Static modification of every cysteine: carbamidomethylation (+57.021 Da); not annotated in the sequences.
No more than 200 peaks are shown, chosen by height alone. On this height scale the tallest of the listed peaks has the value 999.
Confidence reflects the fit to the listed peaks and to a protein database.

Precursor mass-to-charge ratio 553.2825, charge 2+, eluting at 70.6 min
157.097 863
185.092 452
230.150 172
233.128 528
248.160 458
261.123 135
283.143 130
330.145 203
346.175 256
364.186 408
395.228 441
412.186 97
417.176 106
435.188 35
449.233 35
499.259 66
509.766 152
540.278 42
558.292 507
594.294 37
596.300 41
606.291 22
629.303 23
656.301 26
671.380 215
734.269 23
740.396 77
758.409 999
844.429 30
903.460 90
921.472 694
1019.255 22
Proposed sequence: SPYSIYFTK - 99%
Modified residues: none | Elemental formula: C54H76N10O15 | Calculated mass: 1104.5492 Da | Bond coverage: 7 of 8 | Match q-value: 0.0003 | Source protein: Complement C3 (LOC106569365, A0A1S3LZ12) | Protein's organism: Salmo salar | Stretches of unproven order: T8-K9
Fragment matches: 157.097 [a2+] | 185.092 [b2+] | 230.150 [y2-H2O+] | 233.128 [int PY-CO] | 248.160 [y2+] | 261.123 [int PY] | 330.145 [b3-H2O+] | 346.175 [int YSI-H2O] | 364.186 [int YSI] | 395.228 [y3+] | 412.186 [int YFT] | 417.176 [b4-H2O+] | 435.188 [b4+] | 509.766 [y8++] | 540.278 [y4-H2O+] | 558.292 [y4+] | 671.380 [y5+] | 740.396 [y6-H2O+] | 758.409 [y6+] | 903.460 [y7-H2O+] | 921.472 [y7+]

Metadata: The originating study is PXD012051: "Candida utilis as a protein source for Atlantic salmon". Source species: Salmo salar. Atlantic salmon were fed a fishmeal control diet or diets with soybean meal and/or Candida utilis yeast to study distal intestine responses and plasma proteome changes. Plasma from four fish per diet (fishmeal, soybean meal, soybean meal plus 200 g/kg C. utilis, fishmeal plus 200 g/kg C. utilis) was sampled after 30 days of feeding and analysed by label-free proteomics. Experimental condition: material: blood plasma. The proteins underwent trypsin digestion. Measurements were performed with Q Exactive as the instrument.